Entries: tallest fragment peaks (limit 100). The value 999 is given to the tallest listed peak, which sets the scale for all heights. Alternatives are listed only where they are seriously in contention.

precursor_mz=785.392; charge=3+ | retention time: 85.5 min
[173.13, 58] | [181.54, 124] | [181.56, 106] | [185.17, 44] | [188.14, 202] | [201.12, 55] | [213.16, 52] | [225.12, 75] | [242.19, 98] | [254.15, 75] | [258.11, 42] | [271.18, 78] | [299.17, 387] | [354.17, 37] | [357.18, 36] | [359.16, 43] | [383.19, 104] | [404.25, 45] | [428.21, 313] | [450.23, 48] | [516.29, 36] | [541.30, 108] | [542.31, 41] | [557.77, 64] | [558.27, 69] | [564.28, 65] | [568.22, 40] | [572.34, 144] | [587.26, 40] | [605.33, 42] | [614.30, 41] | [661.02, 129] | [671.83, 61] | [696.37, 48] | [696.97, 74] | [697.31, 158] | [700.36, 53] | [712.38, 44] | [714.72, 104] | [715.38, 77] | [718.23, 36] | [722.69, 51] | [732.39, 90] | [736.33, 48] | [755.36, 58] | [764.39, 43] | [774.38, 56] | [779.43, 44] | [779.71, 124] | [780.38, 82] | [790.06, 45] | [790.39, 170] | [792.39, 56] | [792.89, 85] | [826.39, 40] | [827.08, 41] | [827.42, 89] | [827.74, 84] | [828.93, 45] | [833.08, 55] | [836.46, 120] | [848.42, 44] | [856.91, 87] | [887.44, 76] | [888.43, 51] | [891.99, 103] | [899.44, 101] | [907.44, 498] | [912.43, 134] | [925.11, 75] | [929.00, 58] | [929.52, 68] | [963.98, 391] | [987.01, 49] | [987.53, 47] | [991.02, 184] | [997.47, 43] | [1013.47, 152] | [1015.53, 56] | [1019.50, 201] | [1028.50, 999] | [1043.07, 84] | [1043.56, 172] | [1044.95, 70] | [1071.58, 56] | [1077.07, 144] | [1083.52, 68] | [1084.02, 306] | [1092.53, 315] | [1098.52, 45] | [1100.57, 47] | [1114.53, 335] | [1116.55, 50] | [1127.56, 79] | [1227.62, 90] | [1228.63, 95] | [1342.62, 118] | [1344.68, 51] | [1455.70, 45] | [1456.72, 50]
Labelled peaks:
y3 +KEK 404.25
y5 +YE 696.37
y7 +SE 912.43
y8 +T 1013.47
y9 +T 1114.53
y9^2 557.77
y10 +I 1227.62
y10^2 614.30
y11 +D 1342.62
y11^2 671.83
y12 +L 1455.70
y13^2 +Q 792.39
y14^2 +E 856.91
y15^2 +T 907.44
y16^2 +I 963.98
y17^2 +E 1028.50
y18^2 +Q 1092.53
b2 +(+57.02)-IQ 299.17
b3 +E 428.21
b4 +I 541.30
b7 +TEQ 899.44
b9 +LD 1127.56
y14-17^2 848.42
y17-18^2 1019.50
y18-18^2 1083.52
y18-17^2 1084.02
a2 271.18
prec-17^3 779.71
int. QE 258.11
int. QLD 357.18
int. TEQ 359.16
y9^2 isotope 558.27
y13^2 isotope 792.89
y10 isotope 1228.63
Proposed peptide: (+57.02)-IQEITEQLDITTSEYEKEK (leaning, 75%)

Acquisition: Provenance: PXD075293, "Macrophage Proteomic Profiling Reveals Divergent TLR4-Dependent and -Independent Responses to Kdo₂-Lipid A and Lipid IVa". Sample from Mus musculus. Proteolysis: trypsin. Spectra were acquired by HCD fragmentation; the instrument was LTQ Orbitrap Elite.